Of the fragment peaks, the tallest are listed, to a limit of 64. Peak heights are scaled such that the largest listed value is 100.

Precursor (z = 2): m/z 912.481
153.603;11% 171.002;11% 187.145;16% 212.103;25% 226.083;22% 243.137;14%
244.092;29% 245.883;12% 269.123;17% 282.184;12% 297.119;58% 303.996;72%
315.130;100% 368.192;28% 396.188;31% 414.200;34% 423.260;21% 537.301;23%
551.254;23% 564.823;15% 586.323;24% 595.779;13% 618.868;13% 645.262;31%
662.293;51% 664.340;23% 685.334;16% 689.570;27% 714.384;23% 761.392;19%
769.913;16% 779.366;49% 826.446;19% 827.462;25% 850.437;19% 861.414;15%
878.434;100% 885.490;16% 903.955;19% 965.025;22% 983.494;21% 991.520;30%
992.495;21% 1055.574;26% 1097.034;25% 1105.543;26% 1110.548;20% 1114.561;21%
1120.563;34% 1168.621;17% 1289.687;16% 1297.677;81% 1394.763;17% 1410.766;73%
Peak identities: 423.26 is y3 +YLK; 586.32 is y4 +Y; 714.38 is y5 +Q; 827.46 is y6 +L; 1055.57 is y8 +DI; 1297.68 is y10 +NQ; 1410.77 is y11 +I; 244.09 is b2 +EN; 315.13 is b3 +A; 414.20 is b4 +V; 226.08 is b2-H2O; 297.12 is b3-H2O; 396.19 is b4-H2O; 903.96 is p-NH3^2
Proposed peptides:
1) ENAVINQDILQYYLK 99%
Mods: none; Monoisotopic mass: 1822.9465 Da; Share of listed intensity explained: 37%; Bonds covered: 9 of 14; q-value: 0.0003; From protein: Protein tweety homolog 3 (ttyh3b, Q32LT7); Order not fixed by the main ion series: E1-N2, N6-Q7, D8-I9, Y13-K15

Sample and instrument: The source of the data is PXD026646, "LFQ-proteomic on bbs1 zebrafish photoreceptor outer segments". Species of origin: Danio rerio. Sample details: material: photoreceptor outer segments (retina); genotype: wild type sibling; time: adult, 5 months; extract: sucrose gradient enriched outer segments. enzyme=trypsin. MS2 spectra: HCD, acquired on Q Exactive HF.